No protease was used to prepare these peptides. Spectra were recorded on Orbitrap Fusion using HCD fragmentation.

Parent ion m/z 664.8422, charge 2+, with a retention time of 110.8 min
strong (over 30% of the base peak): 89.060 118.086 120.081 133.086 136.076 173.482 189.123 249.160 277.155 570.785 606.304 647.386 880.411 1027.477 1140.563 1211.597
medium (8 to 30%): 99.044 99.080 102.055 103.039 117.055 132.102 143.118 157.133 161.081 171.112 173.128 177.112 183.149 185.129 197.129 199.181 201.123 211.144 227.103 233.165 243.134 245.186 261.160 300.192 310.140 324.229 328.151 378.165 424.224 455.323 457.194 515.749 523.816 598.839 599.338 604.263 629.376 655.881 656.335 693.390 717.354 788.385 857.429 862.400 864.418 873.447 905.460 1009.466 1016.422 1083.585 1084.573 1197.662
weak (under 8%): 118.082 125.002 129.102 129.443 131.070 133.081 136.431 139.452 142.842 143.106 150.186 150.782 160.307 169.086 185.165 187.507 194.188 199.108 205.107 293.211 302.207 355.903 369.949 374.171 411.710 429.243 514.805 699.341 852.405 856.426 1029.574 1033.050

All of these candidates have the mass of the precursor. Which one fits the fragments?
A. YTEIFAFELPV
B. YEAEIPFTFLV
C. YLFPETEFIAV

Option C. b and y ions with a match: 2 for A, 2 for B and 10 for C.

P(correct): 0.99
Annotation:
| m/z | ion |
|---|---|
| 102.055 | immonium E |
| 118.086 | y1 |
| 120.081 | immonium F |
| 136.076 | immonium Y |
| 171.112 | y2-H2O |
| 189.123 | y2 |
| 249.160 | a2 |
| 277.155 | b2 |
| 302.207 | y3 |
| 310.140 | internal PET-H2O |
| 328.151 | internal PET |
| 374.171 | internal FPE |
| 378.165 | internal TEF |
| 424.224 | b3 |
| 457.194 | internal PETE |
| 604.263 | internal PETEF |
| 656.335 | parent-NH3^2 |
| 862.400 | b7-H2O |
| 880.411 | b7 |
| 905.460 | y8 |
| 1009.466 | b8-H2O |
| 1027.477 | b8 |
| 1140.563 | b9 |
| 1211.597 | b10 |